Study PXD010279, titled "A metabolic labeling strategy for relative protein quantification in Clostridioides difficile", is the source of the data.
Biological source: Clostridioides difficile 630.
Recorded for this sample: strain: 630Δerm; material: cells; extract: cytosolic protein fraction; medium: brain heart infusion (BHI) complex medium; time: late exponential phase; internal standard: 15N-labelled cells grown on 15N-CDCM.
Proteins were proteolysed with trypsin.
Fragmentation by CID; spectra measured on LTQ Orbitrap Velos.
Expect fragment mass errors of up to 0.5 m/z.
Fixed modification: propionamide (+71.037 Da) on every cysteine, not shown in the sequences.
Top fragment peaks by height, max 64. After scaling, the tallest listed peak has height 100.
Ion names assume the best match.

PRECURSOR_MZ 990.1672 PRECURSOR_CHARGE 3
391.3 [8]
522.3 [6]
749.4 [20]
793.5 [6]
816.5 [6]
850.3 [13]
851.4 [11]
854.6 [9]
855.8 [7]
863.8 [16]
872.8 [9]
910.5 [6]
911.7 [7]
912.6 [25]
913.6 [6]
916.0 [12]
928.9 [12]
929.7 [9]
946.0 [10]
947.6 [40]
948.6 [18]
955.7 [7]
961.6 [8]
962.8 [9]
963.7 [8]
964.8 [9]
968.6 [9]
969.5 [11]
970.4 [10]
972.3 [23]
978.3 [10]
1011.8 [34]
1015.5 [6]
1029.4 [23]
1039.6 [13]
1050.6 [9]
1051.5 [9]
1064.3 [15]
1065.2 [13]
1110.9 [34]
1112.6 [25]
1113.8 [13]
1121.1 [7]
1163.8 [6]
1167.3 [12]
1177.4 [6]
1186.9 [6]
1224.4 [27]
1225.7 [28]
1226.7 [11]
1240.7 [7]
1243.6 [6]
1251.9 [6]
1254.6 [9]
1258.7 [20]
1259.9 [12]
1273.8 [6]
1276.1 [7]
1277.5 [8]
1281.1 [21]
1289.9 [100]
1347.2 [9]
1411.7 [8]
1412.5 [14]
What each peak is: b23 2+ 1289.9, b8 947.6, y18 2+ 1011.8, y20 2+ or b20 2+ 1110.9, y10 1225.7, b22 2+ 1224.4, y9 1112.6, y7 912.6, b19 2+ 1029.4, y6 or b6 749.4, b11 1258.7, b8 M+1 948.6, b16-H2O 2+ 863.8, y9 M+1 1113.8, b11 M+1 1259.9, y10 M+1 1226.7, b24 2+ 1347.2, b16 2+ 872.8, b25 2+ 1411.7, y3 391.3, b11-H2O 1240.7, y7 M+1 913.6, y4 522.3
Top hit: DLNYDKVVPLTPTSSILEAYNLMDEK 99%
Modifications: none; Theoretical neutral mass: 2967.4787 Da; Error: +0.4 ppm; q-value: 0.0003; Protein's organism: Clostridioides difficile; Observed mass: 2967.480 Da; Stretches of unproven order: D1-V8, P9-T11, P12-I16, E18-A19, Y20-L22